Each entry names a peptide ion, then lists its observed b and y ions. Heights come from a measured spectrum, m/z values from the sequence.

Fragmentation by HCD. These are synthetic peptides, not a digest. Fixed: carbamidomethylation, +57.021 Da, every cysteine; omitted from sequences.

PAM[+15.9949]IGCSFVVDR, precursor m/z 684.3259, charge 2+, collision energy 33
169.097	347	b2
175.119	421	y1
290.146	95	y2
316.133	701	b3
389.214	72	y3
429.217	104	b4
486.238	42	b5
488.283	84	y4
600.281	79	y10^2+
635.351	89	y5
722.383	163	y6
882.414	223	y7
939.435	999	y8
1052.519	481	y9
1199.555	75	y10
1270.592	73	y11

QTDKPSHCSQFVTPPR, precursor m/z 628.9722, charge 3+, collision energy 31
175.119	89	y1
230.114	61	b2
369.224	695	y3
397.693	59	b7^2+
470.272	999	y4
521.225	167	b9^2+
569.341	901	y5
614.798	177	y10^2+
658.314	77	y11^2+
706.841	601	y12^2+
716.409	939	y6
770.888	261	y13^2+
807.372	344	b14^2+
828.402	349	y14^2+
844.468	352	y7
878.925	185	y15^2+
931.500	571	y8
1091.530	329	y9

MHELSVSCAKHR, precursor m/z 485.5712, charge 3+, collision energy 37
156.593	33	y2^2+
175.119	549	y1
220.640	16	y3^2+
256.159	50	y4^2+
269.107	999	b2
299.636	13	b5^2+
312.178	398	y2
336.174	98	y5^2+
379.690	242	y6^2+
398.149	327	b3
429.224	75	y7^2+
440.273	322	y3
472.740	167	y8^2+
511.233	70	b4
511.310	436	y4
529.282	155	y9^2+
593.803	62	y10^2+
598.265	119	b5
662.333	46	y11^2+
671.341	405	y5
697.334	35	b6
758.373	942	y6
784.366	14	b7
857.441	187	y7
944.473	397	y8
1057.557	86	y9
1186.600	52	y10

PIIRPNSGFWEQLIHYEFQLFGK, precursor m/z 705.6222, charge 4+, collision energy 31
147.113	467	y1
204.134	457	y2
211.144	999	b2
324.228	416	b3
351.203	330	y3
418.243	181	b8^2+
464.287	288	y4
584.793	633	y9^2+
641.335	311	y10^2+
649.338	606	b11^2+
713.367	290	b12^2+
739.414	237	y6
761.906	211	y12^2+
826.428	233	y13^2+
826.451	233	b14^2+
835.478	658	b8
868.456	382	y7
870.448	944	y21^3+
908.143	731	y22^3+
919.467	432	y14^2+
982.547	807	b9
1031.520	583	y8
1041.034	257	b17^2+
1168.579	869	y9
1170.576	234	y19^2+
1178.597	345	b19^2+
1297.669	303	b11

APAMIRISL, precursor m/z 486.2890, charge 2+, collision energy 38
132.102	35	y1
169.097	324	b2
219.134	33	y2
240.134	68	b3
320.684	3	b6^2+
332.218	4	y3
371.175	8	b4
402.244	5	y7^2+
450.770	87	y8^2+
484.259	3	b5
488.319	111	y4
601.403	219	y5
640.360	17	b6
732.444	551	y6
803.481	999	y7
900.534	108	y8